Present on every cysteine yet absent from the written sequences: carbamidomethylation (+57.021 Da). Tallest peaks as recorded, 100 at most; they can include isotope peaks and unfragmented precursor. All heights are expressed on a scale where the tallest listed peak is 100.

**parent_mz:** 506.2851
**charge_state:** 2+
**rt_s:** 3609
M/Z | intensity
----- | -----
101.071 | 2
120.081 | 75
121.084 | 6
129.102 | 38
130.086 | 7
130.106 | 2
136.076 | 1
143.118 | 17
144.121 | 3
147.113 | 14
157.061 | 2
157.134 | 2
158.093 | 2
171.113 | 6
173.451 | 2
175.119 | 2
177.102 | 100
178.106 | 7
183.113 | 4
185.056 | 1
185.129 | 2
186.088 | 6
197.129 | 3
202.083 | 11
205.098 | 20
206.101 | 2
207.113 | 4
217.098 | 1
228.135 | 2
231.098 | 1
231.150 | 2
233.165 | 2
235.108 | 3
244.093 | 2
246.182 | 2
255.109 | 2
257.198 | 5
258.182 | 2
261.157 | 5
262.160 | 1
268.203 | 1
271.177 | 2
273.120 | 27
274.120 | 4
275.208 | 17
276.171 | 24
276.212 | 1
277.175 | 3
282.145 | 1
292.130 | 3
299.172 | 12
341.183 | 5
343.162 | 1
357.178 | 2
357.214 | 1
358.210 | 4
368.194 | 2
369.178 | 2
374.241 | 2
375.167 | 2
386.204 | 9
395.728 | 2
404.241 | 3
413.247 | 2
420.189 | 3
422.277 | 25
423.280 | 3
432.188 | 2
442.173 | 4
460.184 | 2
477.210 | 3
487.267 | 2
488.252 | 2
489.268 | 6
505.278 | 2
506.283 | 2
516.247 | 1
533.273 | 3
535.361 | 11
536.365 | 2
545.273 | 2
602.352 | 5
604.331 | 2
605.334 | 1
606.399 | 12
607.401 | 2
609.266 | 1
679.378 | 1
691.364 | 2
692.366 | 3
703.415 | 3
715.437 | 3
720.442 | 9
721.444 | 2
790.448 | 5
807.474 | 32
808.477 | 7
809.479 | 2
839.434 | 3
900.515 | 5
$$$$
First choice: GFSNAIFKK
ID confidence: 0.99
Close rivals: none in contention
Modified residues: none | Molecular formula: C48H74N12O12 | Theoretical neutral mass: 1010.5549 Da | Bonds covered: 7 of 8 | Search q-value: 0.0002 | From protein: Large ribosomal subunit protein uL15 (rplO, Q8RIH5) | Residues: 64-72 | Organism: Fusobacterium nucleatum | Neutral mass: 1010.556 Da
Marked peaks:
ion	m/z
Imm-F	120.081
Imm-F iso1	121.084
y1-H2O	129.102
y1-NH3	130.086
y1-H2O iso1	130.106
y1	147.113
internal AI-CO	157.134
internal NA-CO	158.093
a2	177.102
a2 iso1	178.106
internal AI	185.129
internal NA	186.088
internal SN	202.083
b2	205.098
b2 iso1	206.101
internal FS-CO	207.113
internal FS-H2O	217.098
internal FS	235.108
internal SNA-H2O	255.109
y2-H2O	257.198
y2-NH3	258.182
internal SNA	273.120
internal SNA iso1	274.120
y2	275.208
internal FK	276.171
y2 iso1	276.212
internal FK iso1	277.175
b3	292.130
internal NAI	299.172
internal SNAI	386.204
y7-NH3++	395.728
y7++	404.241
internal FSNA	420.189
y3	422.277
y3 iso1	423.280
b5-NH3	460.184
b5	477.210
prec++	506.283
y4	535.361
y4 iso1	536.365
y5	606.399
y5 iso1	607.401
y6-NH3	703.415
y6	720.442
y6 iso1	721.444
y7-NH3	790.448
y7	807.474
y7 iso1	808.477
y7 iso2	809.479

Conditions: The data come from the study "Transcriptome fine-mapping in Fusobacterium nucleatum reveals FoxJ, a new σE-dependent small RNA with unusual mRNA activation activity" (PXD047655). Organism of origin: Fusobacterium nucleatum subsp. nucleatum ATCC 23726. Recorded for this sample: strain: ATCC 23726; material: cells; genome: NZ_CP028109.1. Digested with trypsin. Fragmentation was carried out by HCD, with Orbitrap Fusion as the instrument.